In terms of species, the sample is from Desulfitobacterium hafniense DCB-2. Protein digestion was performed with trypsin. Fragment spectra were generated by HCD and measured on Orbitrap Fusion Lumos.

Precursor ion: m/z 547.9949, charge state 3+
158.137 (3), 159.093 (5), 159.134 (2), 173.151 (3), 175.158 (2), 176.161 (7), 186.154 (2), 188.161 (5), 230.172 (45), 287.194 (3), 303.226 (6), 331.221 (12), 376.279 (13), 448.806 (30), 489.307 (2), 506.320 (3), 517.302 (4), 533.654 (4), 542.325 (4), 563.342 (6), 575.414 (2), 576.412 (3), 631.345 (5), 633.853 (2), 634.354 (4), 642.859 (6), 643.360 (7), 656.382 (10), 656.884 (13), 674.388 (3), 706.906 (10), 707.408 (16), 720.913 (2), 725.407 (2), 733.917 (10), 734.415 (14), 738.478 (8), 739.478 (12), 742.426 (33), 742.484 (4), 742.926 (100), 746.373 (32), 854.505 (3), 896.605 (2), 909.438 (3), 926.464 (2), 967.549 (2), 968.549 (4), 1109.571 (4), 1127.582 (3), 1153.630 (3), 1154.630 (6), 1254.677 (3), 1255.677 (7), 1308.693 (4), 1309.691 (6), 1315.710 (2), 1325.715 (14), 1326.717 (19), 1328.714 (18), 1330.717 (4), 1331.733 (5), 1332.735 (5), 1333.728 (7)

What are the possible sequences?
[TMT6plex]-TWNDYK[TMT6plex]K[TMT6plex]
Confidence: 0.99
Other candidates: -

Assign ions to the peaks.
immonium W: 159.093
intact tag: 230.172
a1: 303.226
b1: 331.221
y1: 376.279
y3 2+: 448.806
a2: 489.307
y4 2+: 506.320
b2: 517.302
parent-NH3 3+: 542.325
y5 2+: 563.342
b3: 631.345
b6 2+: 633.853
y6 2+: 656.382
y6 2+ 13C: 656.884
b4: 746.373
y3: 896.605
b5: 909.438